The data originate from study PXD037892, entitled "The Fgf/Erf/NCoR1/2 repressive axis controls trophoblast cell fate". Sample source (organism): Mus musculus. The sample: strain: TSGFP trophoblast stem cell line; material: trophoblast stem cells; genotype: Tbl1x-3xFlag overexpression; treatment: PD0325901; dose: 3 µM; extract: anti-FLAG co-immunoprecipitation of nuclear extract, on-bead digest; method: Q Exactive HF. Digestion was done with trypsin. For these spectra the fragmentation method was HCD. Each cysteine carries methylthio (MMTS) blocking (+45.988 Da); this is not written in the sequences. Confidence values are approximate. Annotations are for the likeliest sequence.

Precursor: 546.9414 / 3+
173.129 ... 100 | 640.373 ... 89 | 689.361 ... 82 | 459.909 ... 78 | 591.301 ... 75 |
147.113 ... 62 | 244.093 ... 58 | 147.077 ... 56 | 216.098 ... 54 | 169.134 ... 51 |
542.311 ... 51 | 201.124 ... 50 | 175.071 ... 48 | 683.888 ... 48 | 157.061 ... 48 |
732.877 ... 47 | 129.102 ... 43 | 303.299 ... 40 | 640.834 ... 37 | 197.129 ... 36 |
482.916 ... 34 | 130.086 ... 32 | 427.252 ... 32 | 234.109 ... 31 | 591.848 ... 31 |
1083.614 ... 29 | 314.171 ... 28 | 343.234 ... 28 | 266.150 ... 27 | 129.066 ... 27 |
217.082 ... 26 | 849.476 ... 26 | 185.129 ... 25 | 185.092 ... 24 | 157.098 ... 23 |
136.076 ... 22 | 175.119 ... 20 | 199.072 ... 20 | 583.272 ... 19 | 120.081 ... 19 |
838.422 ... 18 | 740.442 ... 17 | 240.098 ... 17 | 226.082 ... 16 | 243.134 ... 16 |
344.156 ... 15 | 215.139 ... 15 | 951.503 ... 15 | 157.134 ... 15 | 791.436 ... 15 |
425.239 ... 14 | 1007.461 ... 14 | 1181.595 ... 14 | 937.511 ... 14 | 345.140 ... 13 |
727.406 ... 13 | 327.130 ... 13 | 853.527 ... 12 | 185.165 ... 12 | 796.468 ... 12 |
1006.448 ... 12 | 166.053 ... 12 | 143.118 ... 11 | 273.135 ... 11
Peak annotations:
173.129,int VT-28
640.373,y12-98^2
689.361,y12^2
459.909,y12^3
591.301,y10^2
147.113,y1
244.093,b3-18
147.077,a2
169.134,int PV-28
542.311,y10-98^2
201.124,int VT
175.071,b2
683.888,y13-98^2
157.061,b2-18
732.877,y13^2
129.102,y1-18
640.834,y11^2
197.129,int PV
130.086,y1-17
234.109,a3
591.848,y11-98^2
1083.614,y10-98
343.234,y3
185.092,int SP
157.098,int SP-28
838.422,y7
740.442,y7-98
243.134,int EL
215.139,int LT
951.503,y8
1181.595,y10
727.406,y14-98^2
853.527,y8-98
Proposed sequence: SSSPVTELTARS(+79.97)PVK, good, 95%
Formula: C66H116N19O27P
Monoisotopic mass: 1637.8026 Da
Error: -0.1 ppm
Bond coverage: 8 of 14
Protein match: Serine/arginine repetitive matrix protein 2 (Srrm2, Q8BTI8)
Taxon: Mus musculus